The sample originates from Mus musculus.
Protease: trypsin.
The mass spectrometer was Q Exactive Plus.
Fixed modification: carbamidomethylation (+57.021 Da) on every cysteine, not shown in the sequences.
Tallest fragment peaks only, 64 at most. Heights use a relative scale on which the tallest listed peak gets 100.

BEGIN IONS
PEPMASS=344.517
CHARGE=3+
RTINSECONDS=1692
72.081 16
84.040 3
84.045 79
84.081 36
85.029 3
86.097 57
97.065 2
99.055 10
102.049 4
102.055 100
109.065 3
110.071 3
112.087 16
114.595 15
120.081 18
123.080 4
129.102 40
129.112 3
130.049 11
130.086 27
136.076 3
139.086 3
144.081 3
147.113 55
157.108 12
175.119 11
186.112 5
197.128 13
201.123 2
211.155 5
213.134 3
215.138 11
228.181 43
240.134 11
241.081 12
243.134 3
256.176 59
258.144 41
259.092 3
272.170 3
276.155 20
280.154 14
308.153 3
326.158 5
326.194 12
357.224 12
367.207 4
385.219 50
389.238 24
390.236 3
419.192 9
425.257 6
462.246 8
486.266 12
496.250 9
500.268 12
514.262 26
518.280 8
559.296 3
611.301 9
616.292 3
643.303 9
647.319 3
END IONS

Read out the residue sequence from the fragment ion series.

A neutral mass of 1030.529 Da follows from the precursor at m/z 344.517 with charge 3+.

y ladder (C-terminus first), start = water + proton (19.018):
y1 147.113: +128.095 = K
y2 276.155: +129.042 = E
y3 389.238: +113.083 = L/I
y4 518.280: +129.042 = E
y5 647.319: +129.039 = E
Remaining mass between the last y ion and MH+: 384.22 = an unread stretch

b ions read from the N-terminal end; the starting point is a proton (1.007):
b2 256.176: +255.169 = a gap, perhaps R + V
b3 385.219: +129.043 = E
b4 514.262: +129.043 = E
b5 643.303: +129.041 = E
The gap from the last b ion to the whole peptide (MH+, less water) is 370.22, which corresponds to an unread stretch

Partial sequence: [255.169 Da]EEELEK. I and L are not distinguished.

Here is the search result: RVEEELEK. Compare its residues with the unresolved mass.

RV accounts for the 255.169 gap (calc. 255.170).
Total: 1030.529 Da calculated, 1030.529 Da from the precursor.

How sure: 0.99
Peak labels:
* 102.055 = imm E
* 84.045 = imm E-H2O
* 256.176 = b2
* 86.097 = imm L/I
* 147.113 = y1
* 385.219 = b3
* 228.181 = a2
* 258.144 = y2-H2O
* 129.102 = y1-H2O
* 84.081 = imm K-NH3
* 130.086 = y1-NH3
* 514.262 = b4
* 389.238 = y3
* 276.155 = y2
* 120.081 = b2-NH3++
* 112.087 = imm R-NH3
* 72.081 = imm V
* 486.266 = a4
* 357.224 = a3
* 500.268 = y4-H2O
* 241.081 = internal EE-H2O
* 215.138 = internal EL-CO
* 643.303 = b5
* 496.250 = b4-H2O
* 518.280 = y4
* 367.207 = b3-H2O
* 243.134 = internal EL
* 129.112 = a1
* 259.092 = internal EE
* 647.319 = y5